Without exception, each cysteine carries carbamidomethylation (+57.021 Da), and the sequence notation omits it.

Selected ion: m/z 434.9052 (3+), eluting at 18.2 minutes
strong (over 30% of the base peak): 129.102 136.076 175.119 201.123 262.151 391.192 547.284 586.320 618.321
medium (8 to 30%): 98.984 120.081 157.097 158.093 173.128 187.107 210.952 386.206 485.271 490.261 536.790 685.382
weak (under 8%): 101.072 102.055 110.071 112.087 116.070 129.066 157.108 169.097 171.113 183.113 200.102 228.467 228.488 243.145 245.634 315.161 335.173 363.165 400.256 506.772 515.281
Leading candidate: SLKADAVAGVESR
Estimated confidence: 0.99
Runners-up: -
Modifications: none; Calculated mass: 1301.6939 Da; Bonds covered: 10 of 12; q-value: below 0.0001; Species: Caulobacter vibrioides; Residues whose order the peaks leave open: S1-L2, K3-A4
Annotated peaks:
547.284,y5
618.321,y6
129.102,int. GV-CO
201.123,b2
262.151,y2
586.320,b6
391.192,y3
175.119,y1
685.382,b7
386.206,y8-NH3²⁺
173.128,a2
490.261,y4
158.093,y1-NH3
157.097,int. GV
400.256,b4
129.066,int. AG
515.281,b5
183.113,b2-H2O
245.634,y4²⁺
101.072,int. AG-CO
171.113,int. AV
102.055,imm(E)
157.108,y1-H2O
112.087,imm(R-NH3)

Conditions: This sample is of Caulobacter vibrioides origin. The sample: strain: NA1000 derivative; material: cells; extract: anti-FLAG co-immunoprecipitation after formaldehyde crosslinking. The protease here was trypsin. Instrument and fragmentation method: Q Exactive Plus, HCD.